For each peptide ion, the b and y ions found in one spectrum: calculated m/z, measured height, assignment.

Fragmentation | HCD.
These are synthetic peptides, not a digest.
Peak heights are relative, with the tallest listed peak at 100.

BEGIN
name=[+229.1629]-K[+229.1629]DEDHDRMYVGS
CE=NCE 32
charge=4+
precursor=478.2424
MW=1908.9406
#Mass | rel. int. | annotation
106.050 | 25 | y1
163.071 | 17 | y2
351.731 | 10 | b2(2+)
361.866 | 2 | b5(3+)
400.208 | 1 | b6(3+)
416.252 | 5 | b3(2+)
452.242 | 21 | b7(3+)
473.766 | 27 | b4(2+)
495.922 | 22 | b8(3+)
542.295 | 2 | b5(2+)
550.277 | 100 | b9(3+)
583.299 | 30 | b10(3+)
599.809 | 9 | b6(2+)
602.307 | 43 | b11(3+)
743.380 | 1 | b8(2+)
824.911 | 7 | b9(2+)
827.372 | 2 | y7
END

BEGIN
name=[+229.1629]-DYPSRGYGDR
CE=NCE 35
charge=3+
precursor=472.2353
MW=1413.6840
#Mass | rel. int. | annotation
175.119 | 68 | y1
290.146 | 2 | y2
345.197 | 52 | b1
347.167 | 13 | y3
405.696 | 1 | y7(2+)
424.727 | 14 | b5(2+)
453.238 | 3 | b6(2+)
454.223 | 11 | y8(2+)
508.260 | 46 | b2
510.231 | 5 | y4
534.769 | 4 | b7(2+)
535.754 | 100 | y9(2+)
563.280 | 10 | b8(2+)
567.252 | 35 | y5
605.313 | 2 | b3
620.793 | 68 | b9(2+)
692.345 | 8 | b4
END

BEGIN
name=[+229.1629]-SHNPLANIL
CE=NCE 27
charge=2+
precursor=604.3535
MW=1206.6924
#Mass | rel. int. | annotation
245.186 | 3 | y2
333.182 | 7 | b4(2+)
359.229 | 2 | y3
389.724 | 17 | b5(2+)
425.243 | 29 | b6(2+)
454.261 | 3 | b2
482.264 | 100 | b7(2+)
538.806 | 36 | b8(2+)
568.304 | 12 | b3
640.403 | 2 | y6
778.441 | 4 | b5
849.478 | 6 | b6
963.521 | 4 | b7
END

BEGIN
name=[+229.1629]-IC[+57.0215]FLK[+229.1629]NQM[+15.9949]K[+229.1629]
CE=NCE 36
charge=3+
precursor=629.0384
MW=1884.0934
#Mass | rel. int. | annotation
343.254 | 100 | b1
376.276 | 73 | y1
503.285 | 47 | b2
523.311 | 10 | y2
560.851 | 63 | b5(2+)
561.839 | 14 | y5(2+)
617.873 | 61 | b6(2+)
618.381 | 37 | y6(2+)
650.353 | 41 | b3
651.370 | 17 | y3
681.902 | 69 | b7(2+)
691.915 | 8 | y7(2+)
755.420 | 15 | b8(2+)
763.437 | 39 | b4
765.413 | 17 | y4
771.930 | 32 | y8(2+)
1120.695 | 7 | b5
1122.671 | 3 | y5
1234.738 | 5 | b6
1235.755 | 3 | y6
1362.797 | 5 | b7
1509.832 | 41 | b8
END

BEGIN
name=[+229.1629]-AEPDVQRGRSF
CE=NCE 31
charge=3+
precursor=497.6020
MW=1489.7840
#Mass | rel. int. | annotation
166.086 | 3 | y1
253.118 | 2 | y2
301.207 | 4 | b1
375.704 | 1 | y6(2+)
425.238 | 100 | y7(2+)
430.250 | 31 | b2
466.241 | 7 | y4
513.282 | 3 | b7(2+)
531.278 | 29 | y9(2+)
595.799 | 3 | y10(2+)
642.330 | 70 | b4
741.398 | 4 | b5
END

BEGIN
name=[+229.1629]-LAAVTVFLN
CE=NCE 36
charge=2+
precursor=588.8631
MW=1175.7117
#Mass | rel. int. | annotation
133.061 | 26 | y1
246.145 | 15 | y2
414.291 | 12 | b2
485.328 | 28 | b3
584.397 | 39 | b4
685.445 | 100 | b5
784.513 | 75 | b6
931.581 | 31 | b7
END

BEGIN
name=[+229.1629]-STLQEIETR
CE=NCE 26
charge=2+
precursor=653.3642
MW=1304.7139
#Mass | rel. int. | annotation
175.119 | 68 | y1
276.167 | 86 | y2
317.202 | 25 | b1
405.209 | 6 | y3
418.250 | 24 | b2
518.293 | 60 | y4
531.334 | 26 | b3
659.393 | 28 | b4
775.394 | 16 | y6
788.435 | 100 | b5
888.479 | 19 | y7
901.519 | 45 | b6
989.526 | 32 | y8
1030.562 | 99 | b7
1131.609 | 39 | b8
END

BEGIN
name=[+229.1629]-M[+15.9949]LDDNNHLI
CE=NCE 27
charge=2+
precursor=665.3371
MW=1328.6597
#Mass | rel. int. | annotation
245.186 | 3 | y2
377.206 | 2 | b1
382.245 | 5 | y3
543.248 | 100 | b7(2+)
599.790 | 75 | b8(2+)
605.317 | 4 | b3
610.331 | 5 | y5
720.344 | 6 | b4
725.358 | 3 | y6
834.386 | 2 | b5
948.429 | 23 | b6
1085.488 | 3 | b7
END

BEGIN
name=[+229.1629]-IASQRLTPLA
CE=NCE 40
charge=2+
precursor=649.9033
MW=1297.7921
#Mass | rel. int. | annotation
203.139 | 31 | y2
300.192 | 100 | y3
343.254 | 100 | b1
393.245 | 100 | b5(2+)
401.239 | 18 | y4
414.291 | 76 | b2
449.787 | 14 | b6(2+)
500.311 | 41 | b7(2+)
501.323 | 48 | b3
548.837 | 13 | b8(2+)
605.379 | 22 | b9(2+)
629.382 | 43 | b4
670.425 | 7 | y6
785.483 | 7 | b5
798.483 | 11 | y7
885.515 | 28 | y8
898.567 | 2 | b6
956.552 | 68 | y9
999.615 | 7 | b7
1096.668 | 8 | b8
END

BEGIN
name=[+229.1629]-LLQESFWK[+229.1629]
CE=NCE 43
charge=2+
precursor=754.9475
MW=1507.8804
#Mass | rel. int. | annotation
343.254 | 100 | b1
376.276 | 48 | y1
456.338 | 38 | b2
562.355 | 26 | y2
584.397 | 22 | b3
709.423 | 9 | y3
713.440 | 18 | b4
796.456 | 12 | y4
800.472 | 16 | b5
925.498 | 6 | y5
947.540 | 6 | b6
1053.557 | 4 | y6
1133.619 | 1 | b7
1166.641 | 5 | y7
END

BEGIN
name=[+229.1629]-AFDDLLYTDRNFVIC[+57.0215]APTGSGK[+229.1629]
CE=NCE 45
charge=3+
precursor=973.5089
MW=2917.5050
#Mass | rel. int. | annotation
301.207 | 34 | b1
376.276 | 17 | y1
433.297 | 17 | y2
448.276 | 10 | b2
520.329 | 8 | y3
563.303 | 34 | b3
577.351 | 20 | y4
678.330 | 100 | b4
720.372 | 4 | b10(2+)
775.451 | 34 | y6
777.393 | 3 | b11(2+)
791.414 | 49 | b5
818.446 | 2 | y13(2+)
846.488 | 9 | y7
850.928 | 3 | b12(2+)
900.462 | 3 | b13(2+)
904.498 | 45 | b6
957.004 | 1 | b14(2+)
1006.519 | 9 | y8
1067.561 | 14 | b7
1119.603 | 5 | y9
1168.609 | 2 | b8
1218.671 | 1 | y10
1283.636 | 5 | b9
1439.737 | 2 | b10
1479.783 | 2 | y12
1553.780 | 2 | b11
END